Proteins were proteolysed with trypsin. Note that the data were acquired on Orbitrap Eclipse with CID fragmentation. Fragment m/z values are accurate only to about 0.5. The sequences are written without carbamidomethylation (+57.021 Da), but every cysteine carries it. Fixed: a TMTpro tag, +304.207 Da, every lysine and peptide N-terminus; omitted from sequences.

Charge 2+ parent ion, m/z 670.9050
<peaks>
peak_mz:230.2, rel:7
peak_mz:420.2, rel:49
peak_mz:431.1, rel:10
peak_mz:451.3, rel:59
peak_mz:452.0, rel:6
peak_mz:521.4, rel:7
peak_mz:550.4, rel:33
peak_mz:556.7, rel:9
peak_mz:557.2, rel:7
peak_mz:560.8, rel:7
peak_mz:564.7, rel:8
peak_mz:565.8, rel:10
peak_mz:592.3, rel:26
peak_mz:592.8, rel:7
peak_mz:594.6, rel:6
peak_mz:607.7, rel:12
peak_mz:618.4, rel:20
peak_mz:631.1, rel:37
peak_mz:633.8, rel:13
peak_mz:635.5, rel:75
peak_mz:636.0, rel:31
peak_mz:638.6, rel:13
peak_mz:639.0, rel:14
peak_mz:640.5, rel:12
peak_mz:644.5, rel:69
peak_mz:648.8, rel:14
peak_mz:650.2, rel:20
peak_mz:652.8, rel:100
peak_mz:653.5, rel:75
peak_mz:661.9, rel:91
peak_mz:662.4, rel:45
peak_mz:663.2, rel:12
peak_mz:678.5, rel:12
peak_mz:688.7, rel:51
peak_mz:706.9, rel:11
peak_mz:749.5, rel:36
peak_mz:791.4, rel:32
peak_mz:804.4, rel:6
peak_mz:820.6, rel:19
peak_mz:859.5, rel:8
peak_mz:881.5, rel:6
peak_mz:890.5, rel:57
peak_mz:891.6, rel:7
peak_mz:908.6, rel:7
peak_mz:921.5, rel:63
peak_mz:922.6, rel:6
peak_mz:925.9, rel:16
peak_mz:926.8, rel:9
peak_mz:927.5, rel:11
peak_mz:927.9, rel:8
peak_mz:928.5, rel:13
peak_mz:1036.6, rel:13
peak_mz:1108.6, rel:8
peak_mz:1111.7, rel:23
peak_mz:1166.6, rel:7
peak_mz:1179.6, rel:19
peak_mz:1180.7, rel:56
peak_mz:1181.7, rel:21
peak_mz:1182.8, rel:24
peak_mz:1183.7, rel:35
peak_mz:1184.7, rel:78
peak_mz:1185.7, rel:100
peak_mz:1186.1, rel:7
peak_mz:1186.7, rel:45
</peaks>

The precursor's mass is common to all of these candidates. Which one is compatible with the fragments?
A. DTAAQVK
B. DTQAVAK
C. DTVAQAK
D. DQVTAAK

The answer is A, DTAAQVK. The counts of b and y ions that match are 12 for A, 6 for B, 7 for C and 4 for D.

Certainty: 0.99
What each peak is: 420.2 b1, 451.3 y1, 521.4 b2, 550.4 y2, 592.3 b3, 661.9 precursor-H2O^2, 678.5 y3, 749.5 y4, 791.4 b5, 820.6 y5, 890.5 b6, 891.6 b6 M+1, 921.5 y6, 922.6 y6 M+1